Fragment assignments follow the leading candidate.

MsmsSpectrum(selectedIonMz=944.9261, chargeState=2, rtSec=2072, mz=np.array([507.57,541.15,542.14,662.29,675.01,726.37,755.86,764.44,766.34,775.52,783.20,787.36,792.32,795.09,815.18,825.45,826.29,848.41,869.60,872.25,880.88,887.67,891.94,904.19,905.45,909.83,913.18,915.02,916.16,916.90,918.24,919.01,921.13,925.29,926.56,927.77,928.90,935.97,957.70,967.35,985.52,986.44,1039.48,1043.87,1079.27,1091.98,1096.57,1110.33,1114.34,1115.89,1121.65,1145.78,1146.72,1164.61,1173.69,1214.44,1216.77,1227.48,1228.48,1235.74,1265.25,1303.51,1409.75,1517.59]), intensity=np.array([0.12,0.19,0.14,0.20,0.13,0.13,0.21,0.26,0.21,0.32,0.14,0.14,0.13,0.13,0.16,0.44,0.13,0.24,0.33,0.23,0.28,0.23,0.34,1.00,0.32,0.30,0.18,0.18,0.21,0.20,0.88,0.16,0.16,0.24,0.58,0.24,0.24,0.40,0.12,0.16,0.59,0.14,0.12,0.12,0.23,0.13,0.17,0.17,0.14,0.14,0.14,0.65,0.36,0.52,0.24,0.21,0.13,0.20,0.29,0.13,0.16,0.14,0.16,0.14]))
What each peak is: 662.29: y6 | 775.52: y7 | 872.25: b8 | 887.67: y16^2 | 904.19: y8 | 935.97: precursor-H2O^2 | 967.35: b9-H2O | 985.52: b9 | 986.44: b9+i | 1096.57: b10-H2O | 1114.34: b10 | 1164.61: y10 | 1227.48: b11 | 1235.74: y11 | 1409.75: y13
Proposed peptide: DFGC(cam)SSAFIEIDN(deam)GLSR
Confidence: 0.90
Runners-up: none in contention
Modified residues: carbamidomethylation on C4 and deamidation on N13
Elemental formula: C80H121N21O30S
Calculated mass: 1887.8309 Da
Share of listed intensity explained: 29%
Neutral mass: 1887.838 Da
Order taken from the database: F2-C4, D12-R17

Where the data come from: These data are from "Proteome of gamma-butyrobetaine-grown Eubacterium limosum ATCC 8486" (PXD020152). The sample analysed here came from Eubacterium limosum. Recorded for this sample: strain: ATCC 8486; genome: CP019962.1; material: cells; treatment: gamma-butyrobetaine as growth substrate; dose: 50 mM; medium: defined anaerobic low salt medium. Proteins were proteolysed with trypsin. Acquired on Orbitrap Fusion. Fragments were measured at unit resolution, so match them within 0.5 m/z.